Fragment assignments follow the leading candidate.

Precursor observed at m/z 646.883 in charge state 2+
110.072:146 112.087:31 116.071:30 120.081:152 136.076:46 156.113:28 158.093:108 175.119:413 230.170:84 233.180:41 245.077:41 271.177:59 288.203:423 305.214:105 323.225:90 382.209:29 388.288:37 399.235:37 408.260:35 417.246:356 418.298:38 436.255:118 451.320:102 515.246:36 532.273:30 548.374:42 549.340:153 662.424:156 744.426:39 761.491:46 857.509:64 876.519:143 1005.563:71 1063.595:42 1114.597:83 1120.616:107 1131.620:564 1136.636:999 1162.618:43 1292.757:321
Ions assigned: 175.119 -> y1 +R, 288.203 -> y2 +L, 417.246 -> y3 +E, 532.273 -> y4 +D, 744.426 -> y6 +LV, 857.509 -> y7 +L, 436.255 -> b1 +[TMTpro]-M, 549.340 -> b2 +L, 662.424 -> b3 +L, 761.491 -> b4 +V, 876.519 -> b5 +D, 1005.563 -> b6 +E, 158.093 -> y1-NH3, 271.177 -> y2-NH3, 399.235 -> y3-H2O, 515.246 -> y4-NH3, 408.260 -> a1, 1292.757 -> precursor, 245.077 -> int(DE), 112.087 -> imm R-NH3, 305.214 -> intact tag
Call: [TMTpro]-MLLVDELR (high, 99%)
Calculated monoisotopic mass: 1291.7494 Da
Explained intensity: 51%
Backbone bonds with an ion: 7 of 7
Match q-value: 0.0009
Source protein: ADP-ribosylation factor 4 (ARF4, P18085)
Protein positions: 110-117
Taxon: Homo sapiens
Observed mass: 1291.751 Da
Order not shown by the fragments: none

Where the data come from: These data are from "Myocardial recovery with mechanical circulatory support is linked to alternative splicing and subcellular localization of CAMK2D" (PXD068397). Source species: Homo sapiens. Digestion was done with trypsin. Instrument of acquisition: Q Exactive HF-X. The software merged each recognised isotope cluster into one peak at charge 1.